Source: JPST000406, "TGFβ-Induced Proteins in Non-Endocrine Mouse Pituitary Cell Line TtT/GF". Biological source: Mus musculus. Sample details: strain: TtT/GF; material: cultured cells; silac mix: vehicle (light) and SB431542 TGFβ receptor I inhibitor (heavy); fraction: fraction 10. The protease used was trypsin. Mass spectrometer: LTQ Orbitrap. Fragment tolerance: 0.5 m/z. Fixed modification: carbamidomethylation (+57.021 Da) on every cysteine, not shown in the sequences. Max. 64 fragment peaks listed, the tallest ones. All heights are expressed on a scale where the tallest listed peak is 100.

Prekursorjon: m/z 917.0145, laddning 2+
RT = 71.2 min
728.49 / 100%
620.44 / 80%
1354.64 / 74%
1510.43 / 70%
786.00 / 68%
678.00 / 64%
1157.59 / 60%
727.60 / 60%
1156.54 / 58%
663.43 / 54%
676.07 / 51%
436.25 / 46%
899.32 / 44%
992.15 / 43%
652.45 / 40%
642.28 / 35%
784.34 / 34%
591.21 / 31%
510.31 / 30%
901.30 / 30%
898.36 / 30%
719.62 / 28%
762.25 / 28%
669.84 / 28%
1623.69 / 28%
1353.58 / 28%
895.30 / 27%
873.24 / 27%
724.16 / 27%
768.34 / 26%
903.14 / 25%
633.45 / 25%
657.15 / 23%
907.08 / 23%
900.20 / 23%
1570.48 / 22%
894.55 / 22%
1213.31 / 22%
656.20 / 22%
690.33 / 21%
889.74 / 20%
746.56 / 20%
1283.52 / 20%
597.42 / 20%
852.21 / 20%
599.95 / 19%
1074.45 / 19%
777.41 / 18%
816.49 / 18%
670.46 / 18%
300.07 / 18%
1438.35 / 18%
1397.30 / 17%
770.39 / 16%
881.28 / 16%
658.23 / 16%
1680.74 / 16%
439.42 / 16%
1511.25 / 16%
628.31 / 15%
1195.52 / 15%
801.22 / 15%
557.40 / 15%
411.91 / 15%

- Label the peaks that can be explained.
  436.25 [y_4]; 620.44 [y_6 +AL]; 411.91 [y_8(2+) +SD]; 1354.64 [y_13]; 678.00 [y_13(2+)]; 728.49 [y_14(2+) +T]; 786.00 [y_15(2+) +D]; 1213.31 [b_11]; 1510.43 [b_14 +ALI]; 1623.69 [b_15 +L]; 1680.74 [b_16 +G]; 762.25 [b_7-H2O]; 1195.52 [b_11-H2O]; 1511.25 [b_14+i]

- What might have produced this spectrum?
  YVDTPFGK[+6.0201]PSDALILGK[+6.0201]
Chance of being right: 99%

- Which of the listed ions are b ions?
  b11, b14, b15 and b16.